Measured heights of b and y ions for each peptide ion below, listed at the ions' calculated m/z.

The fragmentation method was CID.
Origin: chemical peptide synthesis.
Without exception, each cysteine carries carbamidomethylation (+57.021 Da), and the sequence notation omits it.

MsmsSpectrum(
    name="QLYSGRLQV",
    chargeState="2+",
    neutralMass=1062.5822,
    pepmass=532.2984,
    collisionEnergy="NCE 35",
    mz=[242.15, 246.14, 330.20, 353.19, 359.23, 405.21, 409.73, 411.73, 468.27, 473.76, 492.25, 515.33, 572.35, 659.38, 705.37, 818.45, 822.45, 935.53, 946.51],
    intensity=[416, 125, 42, 229, 166, 198, 187, 728, 21, 739, 73, 437, 562, 968, 73, 114, 999, 10, 21],
    ann=["b2", "y2", "y6^2", "b6^2", "y3", "b3", "b7^2", "y7^2", "y8^2", "b8^2", "b4", "y4", "y5", "y6", "b6", "b7", "y7", "y8", "b8"]
)

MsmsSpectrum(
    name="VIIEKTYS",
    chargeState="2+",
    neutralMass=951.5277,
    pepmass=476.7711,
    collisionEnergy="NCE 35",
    mz=[213.16, 269.11, 326.24, 370.69, 424.25, 427.24, 455.29, 498.26, 627.30, 684.43, 740.38, 847.49, 853.47],
    intensity=[320, 10, 40, 130, 30, 20, 30, 40, 160, 10, 999, 50, 20],
    ann=["b2", "y2", "b3", "y6^2", "b7^2", "y7^2", "b4", "y4", "y5", "b6", "y6", "b7", "y7"]
)

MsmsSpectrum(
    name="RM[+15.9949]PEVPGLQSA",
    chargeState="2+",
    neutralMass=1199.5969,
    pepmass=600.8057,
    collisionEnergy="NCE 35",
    mz=[177.09, 304.14, 305.15, 448.74, 512.77, 530.24, 556.28, 572.30, 629.31, 671.37, 726.36, 783.38, 896.47, 897.47, 1024.52],
    intensity=[30, 40, 40, 110, 280, 90, 380, 909, 999, 40, 10, 20, 150, 90, 90],
    ann=["y2", "b2", "y3", "b8^2", "b9^2", "b4", "b10^2", "y6", "b5", "y7", "b6", "b7", "b8", "y9", "b9"]
)

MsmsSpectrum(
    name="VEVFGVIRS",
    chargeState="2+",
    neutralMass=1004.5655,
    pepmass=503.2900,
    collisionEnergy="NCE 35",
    mz=[229.12, 262.15, 328.19, 339.70, 375.24, 389.23, 450.77, 453.76, 474.30, 475.26, 531.32, 532.28, 631.34, 678.39, 744.43, 777.46, 906.50],
    intensity=[639, 100, 310, 10, 320, 120, 999, 90, 509, 440, 500, 140, 190, 669, 80, 769, 20],
    ann=["b2", "y2", "b3", "y6^2", "y3", "y7^2", "b8^2", "y8^2", "y4", "b4", "y5", "b5", "b6", "y6", "b7", "y7", "y8"]
)

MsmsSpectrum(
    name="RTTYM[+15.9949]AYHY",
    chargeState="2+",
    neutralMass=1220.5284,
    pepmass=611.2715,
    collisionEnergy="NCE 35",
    mz=[319.14, 335.15, 370.67, 482.20, 520.73, 522.27, 553.24, 669.30, 740.34, 903.40, 1040.46],
    intensity=[276, 42, 21, 64, 999, 42, 42, 64, 234, 829, 21],
    ann=["y2", "b5^2", "b6^2", "y3", "b8^2", "b4", "y4", "b5", "b6", "b7", "b8"]
)

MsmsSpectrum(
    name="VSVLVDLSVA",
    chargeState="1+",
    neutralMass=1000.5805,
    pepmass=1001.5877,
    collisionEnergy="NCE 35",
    mz=[498.33, 613.36, 726.44, 813.47, 912.54],
    intensity=[57, 57, 285, 371, 999],
    ann=["b5", "b6", "b7", "b8", "b9"]
)

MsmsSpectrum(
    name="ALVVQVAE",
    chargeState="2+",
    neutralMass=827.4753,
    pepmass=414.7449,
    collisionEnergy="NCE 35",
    mz=[185.13, 219.10, 284.20, 383.27, 610.39, 644.36],
    intensity=[615, 346, 192, 192, 307, 999],
    ann=["b2", "y2", "b3", "b4", "b6", "y6"]
)

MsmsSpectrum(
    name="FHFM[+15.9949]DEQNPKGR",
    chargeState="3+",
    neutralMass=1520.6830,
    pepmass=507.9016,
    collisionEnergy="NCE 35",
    mz=[229.15, 232.14, 285.13, 286.17, 350.20, 360.24, 412.16, 414.72, 432.20, 457.29, 472.23, 476.19, 545.75, 571.33, 579.24, 619.29, 687.81, 694.27, 699.39, 823.31, 943.46],
    intensity=[20, 30, 350, 40, 40, 10, 10, 90, 80, 90, 60, 20, 140, 30, 20, 999, 10, 50, 10, 40, 20],
    ann=["y4^2", "y2", "b2", "y5^2", "y6^2", "y3", "b6^2", "y7^2", "b3", "y4", "y8^2", "b7^2", "y9^2", "y5", "b4", "y10^2", "y11^2", "b5", "y6", "b6", "y8"]
)

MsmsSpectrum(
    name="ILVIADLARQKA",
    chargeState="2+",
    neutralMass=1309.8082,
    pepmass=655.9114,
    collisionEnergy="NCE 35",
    mz=[218.15, 227.18, 326.24, 343.72, 346.21, 401.23, 436.75, 439.33, 483.31, 493.29, 502.31, 510.36, 542.83, 547.34, 573.35, 599.37, 611.39, 625.39, 686.43, 738.48, 801.46, 809.51, 872.49, 965.61, 985.58, 1084.65, 1093.67],
    intensity=[30, 130, 150, 10, 20, 30, 30, 300, 70, 110, 100, 110, 350, 150, 230, 340, 999, 410, 170, 70, 260, 70, 250, 130, 150, 100, 140],
    ann=["y2", "b2", "b3", "y6^2", "y3", "y7^2", "y8^2", "b4", "b9^2", "y9^2", "y4", "b5", "y10^2", "b10^2", "y5", "y11^2", "b11^2", "b6", "y6", "b7", "y7", "b8", "y8", "b9", "y9", "y10", "b10"]
)

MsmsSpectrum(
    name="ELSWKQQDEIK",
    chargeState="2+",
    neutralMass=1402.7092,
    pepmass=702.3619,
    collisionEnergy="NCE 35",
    mz=[243.13, 260.20, 330.17, 389.24, 444.74, 504.27, 516.25, 537.78, 572.77, 581.30, 629.31, 632.33, 637.84, 644.34, 760.38, 772.40, 888.48, 900.46, 1015.48, 1074.56, 1144.53, 1161.59, 1257.61],
    intensity=[40, 260, 50, 330, 90, 180, 20, 220, 120, 999, 170, 220, 629, 50, 649, 60, 549, 80, 470, 240, 440, 240, 270],
    ann=["b2", "y2", "b3", "y3", "y7^2", "y4", "b4", "y8^2", "b9^2", "y9^2", "b10^2", "y5", "y10^2", "b5", "y6", "b6", "y7", "b7", "b8", "y8", "b9", "y9", "b10"]
)

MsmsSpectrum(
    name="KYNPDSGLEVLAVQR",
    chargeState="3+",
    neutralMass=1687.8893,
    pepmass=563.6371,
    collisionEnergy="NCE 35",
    mz=[175.12, 293.69, 303.18, 343.22, 402.25, 406.21, 407.74, 438.22, 473.28, 502.74, 503.26, 552.27, 586.37, 608.81, 642.35, 644.33, 685.44, 693.87, 699.37, 757.90, 762.34, 780.90, 814.48, 875.43, 1004.47, 1103.54],
    intensity=[30, 60, 130, 60, 509, 40, 20, 50, 749, 120, 60, 370, 380, 999, 20, 460, 140, 280, 10, 190, 40, 20, 50, 50, 100, 90],
    ann=["y1", "y5^2", "y2", "y6^2", "y3", "b3", "y7^2", "b8^2", "y4", "b9^2", "b4", "b10^2", "y5", "b11^2", "y12^2", "b12^2", "y6", "b13^2", "y13^2", "b14^2", "b7", "y14^2", "y7", "b8", "b9", "b10"]
)